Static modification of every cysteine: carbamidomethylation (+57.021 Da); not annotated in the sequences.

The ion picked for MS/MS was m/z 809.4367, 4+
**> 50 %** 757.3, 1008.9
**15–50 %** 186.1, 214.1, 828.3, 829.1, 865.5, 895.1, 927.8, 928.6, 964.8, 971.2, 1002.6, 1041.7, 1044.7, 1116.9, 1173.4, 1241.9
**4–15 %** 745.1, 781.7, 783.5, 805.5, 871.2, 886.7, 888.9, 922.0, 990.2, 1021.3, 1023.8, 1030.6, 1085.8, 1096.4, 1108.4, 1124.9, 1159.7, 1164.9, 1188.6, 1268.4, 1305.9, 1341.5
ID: LVLEVAQHLGENTVRTIAMDGTEGLVRGQK - 0.99
Mods: none | Theoretical neutral mass: 3233.7190 Da | Share of listed intensity explained: 46% | Bond coverage: 14 of 29 | Order not shown by the fragments: V2-E4, G10-E11, N12-M19, L25-K30
Peaks accounted for: 757.3 y7, 886.7 y8, 1044.7 y10, 1159.7 y11, 1023.8 y19++, 1116.9 y21++, 745.1 y21+++, 1173.4 y22++, 1241.9 y23++, 828.3 y23+++, 1305.9 y24++, 871.2 y24+++, 1341.5 y25++, 927.8 y26+++, 1041.7 y29+++, 1096.4 b20++, 1124.9 b21++, 1268.4 b24++, 928.6 b17-H2O++

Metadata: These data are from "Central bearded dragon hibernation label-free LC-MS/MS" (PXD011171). Species sampled: Pogona vitticeps. The enzyme used for digestion was trypsin. What were the spectra measured on? Orbitrap Fusion Lumos. Fragment m/z values are accurate only to about 0.5.